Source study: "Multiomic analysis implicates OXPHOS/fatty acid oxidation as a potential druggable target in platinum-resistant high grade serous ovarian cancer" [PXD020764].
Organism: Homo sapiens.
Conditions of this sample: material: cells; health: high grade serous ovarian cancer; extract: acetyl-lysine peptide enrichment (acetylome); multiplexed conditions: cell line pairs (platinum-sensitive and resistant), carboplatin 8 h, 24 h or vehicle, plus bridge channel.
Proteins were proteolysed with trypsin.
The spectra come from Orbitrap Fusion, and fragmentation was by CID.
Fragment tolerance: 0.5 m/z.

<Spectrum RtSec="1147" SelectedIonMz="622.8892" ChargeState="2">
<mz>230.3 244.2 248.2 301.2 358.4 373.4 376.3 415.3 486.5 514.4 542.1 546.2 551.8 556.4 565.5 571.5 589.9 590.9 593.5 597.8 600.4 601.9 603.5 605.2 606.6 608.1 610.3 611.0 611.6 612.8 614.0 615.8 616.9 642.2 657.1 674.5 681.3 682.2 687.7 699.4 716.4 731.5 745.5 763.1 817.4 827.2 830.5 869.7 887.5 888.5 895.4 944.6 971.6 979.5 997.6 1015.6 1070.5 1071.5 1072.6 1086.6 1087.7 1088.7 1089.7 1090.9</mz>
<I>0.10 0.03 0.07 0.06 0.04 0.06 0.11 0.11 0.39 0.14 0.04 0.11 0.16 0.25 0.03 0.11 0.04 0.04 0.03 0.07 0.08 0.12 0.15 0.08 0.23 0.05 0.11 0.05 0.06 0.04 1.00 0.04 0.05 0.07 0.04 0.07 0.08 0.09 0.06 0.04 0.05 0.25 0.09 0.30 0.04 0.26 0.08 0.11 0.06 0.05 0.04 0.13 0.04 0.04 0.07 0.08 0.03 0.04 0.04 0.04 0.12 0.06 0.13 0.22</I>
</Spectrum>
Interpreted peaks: 376.3 -> y1, 603.5 -> y3, 674.5 -> y4, 731.5 -> y5, 830.5 -> y6, 944.6 -> y7, 301.2 -> b1, 415.3 -> b2, 514.4 -> b3, 571.5 -> b4, 699.4 -> b6, 358.4 -> y1-18, 486.5 -> a3, 614.0 -> prec-18^2
Best candidate: [TMT6plex]-ANVGAGK[Acetyl]K[TMT6plex] [99%]
Modifications: a TMT 6/10/11-plex tag on the N-terminus, acetylation on K7 and a TMT 6/10/11-plex tag on K8; Calculated mass: 1243.7654 Da; Mass error: -1.3 ppm; Taxon: Homo sapiens; Precursor neutral mass: 1243.764 Da; Order not fixed by the main ion series: none